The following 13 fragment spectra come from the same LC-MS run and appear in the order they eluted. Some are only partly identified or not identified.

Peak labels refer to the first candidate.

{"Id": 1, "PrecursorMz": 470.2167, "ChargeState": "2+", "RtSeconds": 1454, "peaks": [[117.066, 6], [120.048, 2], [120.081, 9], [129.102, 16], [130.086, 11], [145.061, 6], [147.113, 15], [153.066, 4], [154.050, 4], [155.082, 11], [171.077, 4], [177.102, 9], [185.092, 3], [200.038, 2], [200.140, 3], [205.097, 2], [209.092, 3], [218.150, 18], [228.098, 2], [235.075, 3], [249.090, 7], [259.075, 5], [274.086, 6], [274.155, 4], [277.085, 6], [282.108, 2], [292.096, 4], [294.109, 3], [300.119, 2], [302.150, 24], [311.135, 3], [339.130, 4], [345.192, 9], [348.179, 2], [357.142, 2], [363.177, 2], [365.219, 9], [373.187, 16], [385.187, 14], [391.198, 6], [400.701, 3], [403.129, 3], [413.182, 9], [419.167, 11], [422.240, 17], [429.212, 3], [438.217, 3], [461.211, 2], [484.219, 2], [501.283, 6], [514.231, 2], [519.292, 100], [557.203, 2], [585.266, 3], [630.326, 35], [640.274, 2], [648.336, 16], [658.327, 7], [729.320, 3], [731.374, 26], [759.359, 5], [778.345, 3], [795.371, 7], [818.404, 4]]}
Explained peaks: y1 147.113 | y2 218.150 | y3 365.219 | y4 422.240 | y5 519.292 | y6 648.336 | y7 795.371 | b2 145.061 | b3 292.096 | y1-H2O 129.102 | y1-NH3 130.086 | y2-H2O 200.140 | y6-H2O 630.326 | y7-CH4SO 731.374 | y7-NH3 778.345 | y8-CH4SO 818.404 | b3-CH4SO 228.098 | b3-H2O 274.086 | b4-CH4SO 357.142 | b4-H2O 403.129 | b6-H2O 557.203 | b8-CH4SO 729.320 | a2 117.066 | prec-CH4SO++ 438.217 | prec-H2O++ 461.211 | int(PG) 155.082 | int(GF-CO) 177.102 | int(GF) 205.097 | int(SM(+15.99)) 235.075 | int(M(+15.99)E-CO) 249.090 | int(M(+15.99)E-H2O) 259.075 | int(M(+15.99)E) 277.085 | int(PGF) 302.150 | int(PGFA) 373.187 | immonium F 120.081
Peptide call: GSM(+15.99)EPGFAK (very high)
Chemical formula: C40H62N10O14S | Protein match: Kelch-like protein 11 (KLHL11, Q9NVR0) | Measured neutral mass: 938.419 Da

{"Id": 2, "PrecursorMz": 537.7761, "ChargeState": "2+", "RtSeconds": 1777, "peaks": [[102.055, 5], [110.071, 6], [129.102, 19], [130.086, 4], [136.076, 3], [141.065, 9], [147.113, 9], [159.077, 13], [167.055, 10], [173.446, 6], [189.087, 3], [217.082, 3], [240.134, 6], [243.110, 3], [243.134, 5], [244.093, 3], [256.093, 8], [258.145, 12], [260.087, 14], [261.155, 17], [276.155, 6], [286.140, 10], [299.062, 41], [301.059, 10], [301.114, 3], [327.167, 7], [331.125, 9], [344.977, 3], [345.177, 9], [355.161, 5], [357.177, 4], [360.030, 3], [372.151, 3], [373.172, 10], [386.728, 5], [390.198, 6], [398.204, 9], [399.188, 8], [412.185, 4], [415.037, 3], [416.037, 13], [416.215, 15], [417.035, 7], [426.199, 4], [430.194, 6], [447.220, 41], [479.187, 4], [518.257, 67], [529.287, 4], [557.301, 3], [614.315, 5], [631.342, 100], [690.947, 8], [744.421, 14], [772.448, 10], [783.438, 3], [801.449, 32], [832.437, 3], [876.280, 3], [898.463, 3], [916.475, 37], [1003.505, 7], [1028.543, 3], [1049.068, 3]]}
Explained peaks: y1 147.113 | y2 276.155 | y3 390.198 | y4 447.220 | y5 518.257 | y6 631.342 | y7 744.421 | y8 801.449 | y9 916.475 | y10 1003.505 | b2 159.077 | b4 331.125 | y1-H2O 129.102 | y1-NH3 130.086 | y2-H2O 258.145 | y3-NH3 373.172 | y4-NH3 430.194 | y6-NH3 614.315 | y8-H2O 783.438 | y9-H2O 898.463 | b2-H2O 141.065 | b3-H2O 256.093 | b5-H2O 426.199 | int(AGN) 243.110 | int(NE) 244.093 | int(SDG) 260.087 | int(DGL) 286.140 | int(GNE) 301.114 | int(AGNE) 372.151 | immonium E 102.055
Peptide call: ASDGLLAGNEK (very high)
Chemical formula: C44H75N13O18 | Protein match: Keratin, type I cytoskeletal 19 (KRT19, P08727) | Measured neutral mass: 1073.538 Da

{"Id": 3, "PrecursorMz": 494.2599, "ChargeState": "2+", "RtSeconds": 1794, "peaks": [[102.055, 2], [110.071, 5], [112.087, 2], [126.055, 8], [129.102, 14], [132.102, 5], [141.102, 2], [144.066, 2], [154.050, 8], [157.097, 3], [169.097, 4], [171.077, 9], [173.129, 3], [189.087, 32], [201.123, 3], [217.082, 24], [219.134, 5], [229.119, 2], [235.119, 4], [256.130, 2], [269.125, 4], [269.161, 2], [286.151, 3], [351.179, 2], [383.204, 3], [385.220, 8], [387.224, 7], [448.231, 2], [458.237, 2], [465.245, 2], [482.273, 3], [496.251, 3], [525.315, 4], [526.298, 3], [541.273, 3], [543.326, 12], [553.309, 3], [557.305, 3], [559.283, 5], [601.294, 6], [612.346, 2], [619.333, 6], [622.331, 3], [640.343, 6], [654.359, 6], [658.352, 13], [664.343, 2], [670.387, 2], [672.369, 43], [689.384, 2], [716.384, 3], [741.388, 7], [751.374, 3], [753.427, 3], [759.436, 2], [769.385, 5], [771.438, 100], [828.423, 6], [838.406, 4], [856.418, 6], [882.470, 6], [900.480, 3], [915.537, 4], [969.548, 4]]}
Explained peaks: y1 132.102 | y2 219.134 | y4 387.224 | y5 543.326 | y6 672.369 | y7 771.438 | y8 900.480 | b2 217.082 | b5 601.294 | b7 769.385 | b8 856.418 | y2-H2O 201.123 | y5-H2O 525.315 | y5-NH3 526.298 | y6-H2O 654.359 | y7-H2O 753.427 | y8-H2O 882.470 | b7-H2O 751.374 | b8-H2O 838.406 | a2 189.087 | a7 741.388 | a8 828.423 | int(PA-CO) 141.102 | int(PA) 169.097 | int(EV) 229.119 | int(PAS) 256.130 | int(ER) 286.151 | int(VER) 385.220 | immonium E 102.055 | immonium R-NH3 112.087
Peptide call: SEVERPASI (very high)
Chemical formula: C41H70N12O16 | Protein match: Centrosomal protein of 44 kDa (CEP44, Q9C0F1) | Measured neutral mass: 986.505 Da
Probable co-eluting peptide: GVNPHVNHL, 2+, precursor 493.76. Ions: b2 157.097 | y2 269.161 | y3 383.204 | y4 482.273 | y5 619.333 | y6 716.384

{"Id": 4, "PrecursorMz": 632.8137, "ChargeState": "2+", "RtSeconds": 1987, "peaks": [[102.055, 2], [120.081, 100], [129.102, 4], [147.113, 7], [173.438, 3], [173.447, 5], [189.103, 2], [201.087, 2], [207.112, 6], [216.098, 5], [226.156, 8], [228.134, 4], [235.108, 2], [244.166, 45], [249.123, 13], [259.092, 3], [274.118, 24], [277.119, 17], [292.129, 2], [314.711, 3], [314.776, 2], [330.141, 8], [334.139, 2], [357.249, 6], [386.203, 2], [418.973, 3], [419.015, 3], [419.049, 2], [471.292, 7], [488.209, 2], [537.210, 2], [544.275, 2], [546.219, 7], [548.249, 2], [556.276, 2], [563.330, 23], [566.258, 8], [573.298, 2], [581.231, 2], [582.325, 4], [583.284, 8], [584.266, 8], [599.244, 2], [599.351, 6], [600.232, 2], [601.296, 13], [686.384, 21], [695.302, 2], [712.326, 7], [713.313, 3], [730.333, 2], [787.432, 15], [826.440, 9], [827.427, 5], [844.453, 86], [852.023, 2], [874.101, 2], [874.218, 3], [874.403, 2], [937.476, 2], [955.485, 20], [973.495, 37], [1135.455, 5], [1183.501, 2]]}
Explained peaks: y1 147.113 | y2 244.166 | y3 357.249 | y4 471.292 | y5 599.351 | y6 686.384 | y7 787.432 | y8 844.453 | y9 973.495 | b3 292.129 | y1-H2O 129.102 | y2-H2O 226.156 | y5-NH3 582.325 | y8-H2O 826.440 | y8-NH3 827.427 | y9-H2O 955.485 | b3-H2O 274.118 | int(SF-CO) 207.112 | int(SQ) 216.098 | int(NL) 228.134 | int(SF) 235.108 | int(FE-CO) 249.123 | int(FE) 277.119 | int(SQN) 330.141 | int(FEG) 334.139 | immonium E 102.055 | immonium F 120.081
Peptide call: GSFEGTSQNLPK (very high)
Chemical formula: C54H85N15O20 | Protein match: Zinc finger CCHC domain-containing protein 9 (ZCCHC9, Q8N567) | Measured neutral mass: 1263.613 Da

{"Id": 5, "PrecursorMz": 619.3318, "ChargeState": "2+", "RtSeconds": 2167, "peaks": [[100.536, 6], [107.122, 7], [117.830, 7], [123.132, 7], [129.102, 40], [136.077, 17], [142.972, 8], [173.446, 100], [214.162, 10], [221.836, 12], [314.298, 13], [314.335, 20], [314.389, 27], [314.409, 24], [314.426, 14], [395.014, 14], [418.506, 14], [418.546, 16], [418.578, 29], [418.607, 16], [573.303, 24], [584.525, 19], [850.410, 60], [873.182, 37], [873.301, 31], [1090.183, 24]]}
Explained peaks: none
Peptide call: no reliable match
Measured neutral mass: 1236.649 Da

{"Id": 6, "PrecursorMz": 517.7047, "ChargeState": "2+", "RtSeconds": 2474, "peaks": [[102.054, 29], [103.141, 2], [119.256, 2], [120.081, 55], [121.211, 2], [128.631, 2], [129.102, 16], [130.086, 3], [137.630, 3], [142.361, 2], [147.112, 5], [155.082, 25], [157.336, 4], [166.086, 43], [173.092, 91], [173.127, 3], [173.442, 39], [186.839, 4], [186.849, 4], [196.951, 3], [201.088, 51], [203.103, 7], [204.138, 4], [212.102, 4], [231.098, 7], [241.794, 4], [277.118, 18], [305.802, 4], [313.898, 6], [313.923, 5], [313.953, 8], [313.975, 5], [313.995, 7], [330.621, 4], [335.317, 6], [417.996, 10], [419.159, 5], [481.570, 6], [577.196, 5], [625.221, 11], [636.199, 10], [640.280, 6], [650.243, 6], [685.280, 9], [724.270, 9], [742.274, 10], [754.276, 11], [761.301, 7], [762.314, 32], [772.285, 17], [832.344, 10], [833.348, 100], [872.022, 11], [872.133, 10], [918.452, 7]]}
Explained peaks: none
Peptide call: not identified
Measured neutral mass: 1033.395 Da

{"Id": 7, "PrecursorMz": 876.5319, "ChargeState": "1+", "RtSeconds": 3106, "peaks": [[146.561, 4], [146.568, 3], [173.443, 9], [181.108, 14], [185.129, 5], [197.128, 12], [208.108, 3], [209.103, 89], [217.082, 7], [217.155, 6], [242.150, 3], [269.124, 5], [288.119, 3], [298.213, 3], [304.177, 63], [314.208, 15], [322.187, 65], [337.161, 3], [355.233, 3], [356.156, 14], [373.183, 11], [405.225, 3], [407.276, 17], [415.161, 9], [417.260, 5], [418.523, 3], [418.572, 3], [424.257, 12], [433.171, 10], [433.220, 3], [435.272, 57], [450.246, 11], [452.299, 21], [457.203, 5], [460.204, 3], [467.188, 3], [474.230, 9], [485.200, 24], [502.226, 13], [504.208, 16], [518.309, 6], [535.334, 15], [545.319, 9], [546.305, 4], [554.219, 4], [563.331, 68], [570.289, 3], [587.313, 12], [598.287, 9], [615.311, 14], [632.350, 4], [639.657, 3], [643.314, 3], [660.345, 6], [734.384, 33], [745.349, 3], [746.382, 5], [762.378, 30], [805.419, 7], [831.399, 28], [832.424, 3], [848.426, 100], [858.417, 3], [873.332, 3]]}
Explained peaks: y2 217.155 | y3 314.208 | b2 209.103 | b3 322.187 | b4 435.272 | b5 563.331 | y4-H2O 424.257 | b4-H2O 417.260 | b5-H2O 545.319 | b5-NH3 546.305 | a2 181.108 | a4 407.276 | a5 535.334 | int(ALL) 298.213 | int(LLQ) 355.233
Peptide call: HALLQPVV (high)
Chemical formula: C41H69N11O10 | Protein match: Uroplakin-3b (UPK3B, Q9BT76) | Measured neutral mass: 875.525 Da

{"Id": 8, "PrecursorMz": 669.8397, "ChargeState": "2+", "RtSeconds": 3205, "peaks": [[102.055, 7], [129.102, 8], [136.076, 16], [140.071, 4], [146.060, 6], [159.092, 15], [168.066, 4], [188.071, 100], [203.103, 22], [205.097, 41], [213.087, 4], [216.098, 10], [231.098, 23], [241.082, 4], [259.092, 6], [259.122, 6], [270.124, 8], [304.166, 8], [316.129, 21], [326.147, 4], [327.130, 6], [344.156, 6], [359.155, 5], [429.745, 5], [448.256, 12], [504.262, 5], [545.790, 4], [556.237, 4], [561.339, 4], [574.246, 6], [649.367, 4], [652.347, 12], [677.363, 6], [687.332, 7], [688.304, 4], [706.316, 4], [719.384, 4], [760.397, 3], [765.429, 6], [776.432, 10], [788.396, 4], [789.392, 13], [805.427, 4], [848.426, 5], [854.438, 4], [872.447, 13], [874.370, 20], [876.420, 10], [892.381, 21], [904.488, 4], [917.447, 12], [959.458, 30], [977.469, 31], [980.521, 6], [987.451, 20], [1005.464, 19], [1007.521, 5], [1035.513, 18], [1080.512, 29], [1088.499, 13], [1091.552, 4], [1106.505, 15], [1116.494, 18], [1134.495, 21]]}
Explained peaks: y1 205.097 | y2 304.166 | y5 652.347 | y6 765.429 | y8 980.521 | b2 231.098 | b3 359.155 | b5 574.246 | b6 687.332 | b8 872.447 | b9 1035.513 | y9-NH3 1091.552 | y9-H2O++ 545.790 | b2-H2O 213.087 | b5-H2O 556.237 | b8-H2O 854.438 | a2 203.103 | a9 1007.521 | int(QSQ-H2O) 326.147 | int(QSQ) 344.156 | int(KGYV) 448.256 | immonium E 102.055 | immonium Y 136.076 | immonium W 159.092
Peptide call: TEQSQIKGYVW (very high)
Chemical formula: C61H91N15O19 | Protein match: Gamma-secretase subunit PEN-2 (PSENEN, Q9NZ42) | Measured neutral mass: 1337.665 Da
Probable co-eluting peptide: EEYQREGIEW, 2+, precursor 669.80. Ions: b2 259.092 | b5 706.316 | y6 789.392 | b7 892.381 | y7 917.447 | b8 1005.464 | y8 1080.512

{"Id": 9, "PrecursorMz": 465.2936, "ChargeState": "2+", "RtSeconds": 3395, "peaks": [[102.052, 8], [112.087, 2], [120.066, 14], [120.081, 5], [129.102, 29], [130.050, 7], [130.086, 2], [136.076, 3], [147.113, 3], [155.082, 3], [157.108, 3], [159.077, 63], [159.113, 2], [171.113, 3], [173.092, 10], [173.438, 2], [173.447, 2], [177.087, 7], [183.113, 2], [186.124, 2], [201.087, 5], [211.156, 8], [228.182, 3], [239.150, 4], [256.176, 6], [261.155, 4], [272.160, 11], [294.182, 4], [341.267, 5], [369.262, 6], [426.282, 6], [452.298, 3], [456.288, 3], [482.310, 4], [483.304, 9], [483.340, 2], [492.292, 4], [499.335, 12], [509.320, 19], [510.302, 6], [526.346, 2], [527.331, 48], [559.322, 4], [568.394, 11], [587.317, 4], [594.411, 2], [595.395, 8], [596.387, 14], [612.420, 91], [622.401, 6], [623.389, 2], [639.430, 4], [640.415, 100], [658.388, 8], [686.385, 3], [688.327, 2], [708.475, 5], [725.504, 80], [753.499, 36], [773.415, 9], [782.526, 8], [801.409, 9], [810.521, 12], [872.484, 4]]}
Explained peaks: y1 120.066 | y2 177.087 | b2 256.176 | b3 369.262 | b4 426.282 | b5 527.331 | b6 640.415 | b7 753.499 | b8 810.521 | y2-H2O 159.077 | y3-H2O 272.160 | b2-NH3 239.150 | b5-H2O 509.320 | b5-NH3 510.302 | b6-H2O 622.401 | b6-NH3 623.389 | a2 228.182 | a3 341.267 | a5 499.335 | a6 612.420 | a7 725.504 | a8 782.526 | prec-H2O++ 456.288 | int(IG) 171.113 | immonium R-NH3 112.087
Peptide call: RVIGTLLGT (very high)
Chemical formula: C41H76N12O12 | Protein match: Eukaryotic translation initiation factor 3 subunit F (EIF3F, O00303) | Measured neutral mass: 928.573 Da

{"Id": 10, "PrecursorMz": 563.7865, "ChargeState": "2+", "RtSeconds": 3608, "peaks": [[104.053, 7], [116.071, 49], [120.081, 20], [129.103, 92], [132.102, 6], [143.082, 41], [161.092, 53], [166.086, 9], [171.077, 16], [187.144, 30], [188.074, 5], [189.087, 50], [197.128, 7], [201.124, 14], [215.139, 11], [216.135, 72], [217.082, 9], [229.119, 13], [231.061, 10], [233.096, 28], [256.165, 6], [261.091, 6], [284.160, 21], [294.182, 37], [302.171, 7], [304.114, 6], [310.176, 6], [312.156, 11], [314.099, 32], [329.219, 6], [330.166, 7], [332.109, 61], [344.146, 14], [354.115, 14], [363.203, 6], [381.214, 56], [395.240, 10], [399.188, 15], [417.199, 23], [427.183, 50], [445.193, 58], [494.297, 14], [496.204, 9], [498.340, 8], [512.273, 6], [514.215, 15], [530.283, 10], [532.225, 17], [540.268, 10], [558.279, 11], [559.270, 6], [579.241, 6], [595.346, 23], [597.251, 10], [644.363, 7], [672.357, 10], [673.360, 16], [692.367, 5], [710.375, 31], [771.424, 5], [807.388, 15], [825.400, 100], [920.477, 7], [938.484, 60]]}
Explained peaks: y1 166.086 | y2 294.182 | y3 381.214 | y4 494.297 | y5 595.346 | y6 710.375 | y7 825.400 | y8 938.484 | b2 189.087 | b3 302.171 | b4 417.199 | b5 532.225 | y3-H2O 363.203 | y6-H2O 692.367 | y7-H2O 807.388 | y8-H2O 920.477 | b2-H2O 171.077 | b3-H2O 284.160 | b4-H2O 399.188 | b5-H2O 514.215 | a2 161.092 | int(TI-CO) 187.144 | int(TI-H2O) 197.128 | int(IS) 201.124 | int(TI) 215.139 | int(SK) 216.135 | int(DT) 217.082 | int(ID) 229.119 | int(DD) 231.061 | int(TID-H2O) 312.156 | int(DDT-H2O) 314.099 | int(ISK) 329.219 | int(TID) 330.166 | int(DDT) 332.109 | int(IDD) 344.146 | int(TIDD) 445.193 | immonium F 120.081
Peptide call: STIDDTISKF (very high)
Chemical formula: C49H79N11O19 | Protein match: Clathrin interactor 1 (CLINT1, Q14677) | Measured neutral mass: 1125.558 Da

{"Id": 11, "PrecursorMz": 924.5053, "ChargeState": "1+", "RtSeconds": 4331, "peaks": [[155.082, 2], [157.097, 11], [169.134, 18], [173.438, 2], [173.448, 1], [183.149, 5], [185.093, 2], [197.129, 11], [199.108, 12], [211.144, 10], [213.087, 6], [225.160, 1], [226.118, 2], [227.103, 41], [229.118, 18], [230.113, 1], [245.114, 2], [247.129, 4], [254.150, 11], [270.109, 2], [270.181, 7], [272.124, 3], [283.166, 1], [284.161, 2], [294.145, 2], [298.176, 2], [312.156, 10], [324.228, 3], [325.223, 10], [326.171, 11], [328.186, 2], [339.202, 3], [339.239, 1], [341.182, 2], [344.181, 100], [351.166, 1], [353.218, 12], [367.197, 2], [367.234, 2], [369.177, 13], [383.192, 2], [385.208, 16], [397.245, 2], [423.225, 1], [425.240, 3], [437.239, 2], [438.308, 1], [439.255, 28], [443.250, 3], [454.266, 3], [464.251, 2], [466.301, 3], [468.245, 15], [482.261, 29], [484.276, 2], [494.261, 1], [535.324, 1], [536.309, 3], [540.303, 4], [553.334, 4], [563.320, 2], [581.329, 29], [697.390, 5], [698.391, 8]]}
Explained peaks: y2 247.129 | y3 344.181 | y4 443.250 | y5 540.303 | b2 157.097 | b3 270.181 | b4 385.208 | b5 482.261 | b6 581.329 | y2-H2O 229.118 | y3-H2O 326.171 | y4-H2O 425.240 | b4-H2O 367.197 | b5-H2O 464.251 | b6-H2O 563.320 | a5 454.266 | a6 553.334 | int(PV-CO) 169.134 | int(DP-CO) 185.093 | int(PV) 197.129 | int(PE-CO) 199.108 | int(DP) 213.087 | int(PE) 227.103 | int(DPV) 312.156 | int(VID) 328.186 | int(PVPE) 423.225
Peptide call: GVIDPVPEV (very high)
Chemical formula: C42H69N9O14 | Protein match: Sphingosine-1-phosphate lyase 1 (SGPL1, O95470) | Measured neutral mass: 923.498 Da

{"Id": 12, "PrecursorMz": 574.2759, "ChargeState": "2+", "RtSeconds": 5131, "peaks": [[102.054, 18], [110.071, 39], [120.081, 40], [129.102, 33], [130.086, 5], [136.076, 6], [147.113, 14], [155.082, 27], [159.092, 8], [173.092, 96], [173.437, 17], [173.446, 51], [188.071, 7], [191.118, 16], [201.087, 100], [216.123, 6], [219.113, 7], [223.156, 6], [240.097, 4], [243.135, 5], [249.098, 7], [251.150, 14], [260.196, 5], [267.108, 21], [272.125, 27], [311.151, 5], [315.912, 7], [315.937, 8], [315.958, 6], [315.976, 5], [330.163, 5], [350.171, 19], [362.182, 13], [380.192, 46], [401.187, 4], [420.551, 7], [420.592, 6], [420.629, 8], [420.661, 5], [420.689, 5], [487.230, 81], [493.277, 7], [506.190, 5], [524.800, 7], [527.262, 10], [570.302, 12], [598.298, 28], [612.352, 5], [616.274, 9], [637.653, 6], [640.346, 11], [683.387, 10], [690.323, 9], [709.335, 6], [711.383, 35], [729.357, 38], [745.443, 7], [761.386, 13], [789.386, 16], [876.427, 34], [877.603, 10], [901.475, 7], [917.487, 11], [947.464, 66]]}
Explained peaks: none
Peptide call: unidentified
Measured neutral mass: 1146.537 Da

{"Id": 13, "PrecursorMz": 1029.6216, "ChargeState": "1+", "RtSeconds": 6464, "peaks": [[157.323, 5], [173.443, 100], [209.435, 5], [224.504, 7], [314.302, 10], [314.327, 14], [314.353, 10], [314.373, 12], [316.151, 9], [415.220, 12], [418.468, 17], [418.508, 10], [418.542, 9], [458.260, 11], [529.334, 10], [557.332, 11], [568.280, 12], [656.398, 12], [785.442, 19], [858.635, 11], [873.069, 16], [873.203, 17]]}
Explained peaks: b4 458.260 | b5 557.332 | b6 656.398 | b7 785.442 | a5 529.334
Peptide call: KISEVVELL (high)
Chemical formula: C47H84N10O15 | Protein match: DNA mismatch repair protein Msh6 (MSH6, P52701) | Measured neutral mass: 1028.614 Da

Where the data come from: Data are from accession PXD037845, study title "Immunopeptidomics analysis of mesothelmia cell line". organism=Homo sapiens. No protease step here; the peptides were measured undigested. The instrument in this experiment was Orbitrap Fusion.